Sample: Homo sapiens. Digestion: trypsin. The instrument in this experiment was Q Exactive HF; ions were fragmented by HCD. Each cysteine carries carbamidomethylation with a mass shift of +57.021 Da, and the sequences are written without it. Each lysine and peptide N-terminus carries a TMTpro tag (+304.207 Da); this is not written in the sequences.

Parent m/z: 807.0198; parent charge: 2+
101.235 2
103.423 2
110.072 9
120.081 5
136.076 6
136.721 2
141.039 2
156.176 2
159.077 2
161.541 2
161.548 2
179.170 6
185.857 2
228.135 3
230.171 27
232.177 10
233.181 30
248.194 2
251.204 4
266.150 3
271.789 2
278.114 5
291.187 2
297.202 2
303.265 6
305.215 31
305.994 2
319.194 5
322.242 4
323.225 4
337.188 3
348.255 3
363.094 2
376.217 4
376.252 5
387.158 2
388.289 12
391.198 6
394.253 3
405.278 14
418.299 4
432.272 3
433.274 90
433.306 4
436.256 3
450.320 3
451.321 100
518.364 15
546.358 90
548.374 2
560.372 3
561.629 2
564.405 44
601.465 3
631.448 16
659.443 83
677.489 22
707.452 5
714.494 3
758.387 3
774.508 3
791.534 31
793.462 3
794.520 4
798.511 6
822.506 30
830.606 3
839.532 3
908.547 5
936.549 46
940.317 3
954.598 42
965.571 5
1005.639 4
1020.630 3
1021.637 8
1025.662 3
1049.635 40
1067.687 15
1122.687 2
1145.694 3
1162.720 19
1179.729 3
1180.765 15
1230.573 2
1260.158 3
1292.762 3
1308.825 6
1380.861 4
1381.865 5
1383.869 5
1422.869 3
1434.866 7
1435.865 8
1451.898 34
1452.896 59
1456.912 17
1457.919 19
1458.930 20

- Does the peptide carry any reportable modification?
  Nope.

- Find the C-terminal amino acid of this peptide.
  The residue is lysine (K).

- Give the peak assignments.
  immonium Y = 136.08; internal NL = 228.14; internal YN = 278.11; tag ion = 305.22; internal IYN = 391.20; a1 = 405.28; b1 = 433.27; y1 = 451.32; a2 = 518.36; b2 = 546.36; y2 = 564.41; a3 = 631.45; b3 = 659.44; y3 = 677.49; y4-NH3 = 774.51; y4 = 791.53; precursor-NH3²⁺ = 798.51; b4 = 822.51; b5 = 936.55; y5 = 954.60; a6 = 1021.64; b6 = 1049.64; y6 = 1067.69; b7-NH3 = 1145.69; b7 = 1162.72; y7 = 1180.77

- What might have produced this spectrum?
  QLIYNLLK, almost certain